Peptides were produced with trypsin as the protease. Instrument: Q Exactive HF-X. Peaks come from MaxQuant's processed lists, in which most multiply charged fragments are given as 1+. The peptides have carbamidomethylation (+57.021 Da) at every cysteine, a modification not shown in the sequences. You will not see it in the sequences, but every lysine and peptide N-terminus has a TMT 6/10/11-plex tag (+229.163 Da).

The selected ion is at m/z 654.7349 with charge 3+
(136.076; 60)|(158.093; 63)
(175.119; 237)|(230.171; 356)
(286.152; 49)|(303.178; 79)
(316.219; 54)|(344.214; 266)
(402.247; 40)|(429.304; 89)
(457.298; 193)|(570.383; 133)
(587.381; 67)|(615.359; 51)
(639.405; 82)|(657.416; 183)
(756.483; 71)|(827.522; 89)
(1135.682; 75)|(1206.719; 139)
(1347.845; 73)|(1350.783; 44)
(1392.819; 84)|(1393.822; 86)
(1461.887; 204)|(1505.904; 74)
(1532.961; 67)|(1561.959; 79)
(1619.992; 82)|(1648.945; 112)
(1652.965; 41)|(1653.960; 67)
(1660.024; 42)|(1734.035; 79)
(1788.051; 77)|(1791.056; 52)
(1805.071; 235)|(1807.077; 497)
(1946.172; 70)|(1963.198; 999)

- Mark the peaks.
  136.08 Y immonium; 158.09 y1-NH3; 175.12 y1; 230.17 cleaved tag; 286.15 y3-NH3; 303.18 y3; 316.22 a1; 344.21 b1; 402.25 y4; 429.30 a2; 457.30 b2; 570.38 b3; 615.36 y6; 639.41 b4-H2O; 657.42 b4; 756.48 b5; 827.52 b6; 1135.68 y8; 1206.72 y9; 1347.85 b8; 1392.82 y11; 1393.82 y11 isotope; 1461.89 b9; 1505.90 y12; 1660.02 b11

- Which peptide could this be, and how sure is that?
  NLLSVAYKNVVGAR (99%)

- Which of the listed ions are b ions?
  b1, b2, b3, b4, b5, b6, b8, b9 and b11.

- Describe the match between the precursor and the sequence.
  Taking 654.7349 as the calculated m/z, the error equals 0.0 ppm.

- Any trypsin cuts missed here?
  Missed after K8; count 1.

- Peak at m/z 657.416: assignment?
  The identity of the m/z 657.416 peak is b4: the first 4 residues (NLLS), charge 1+.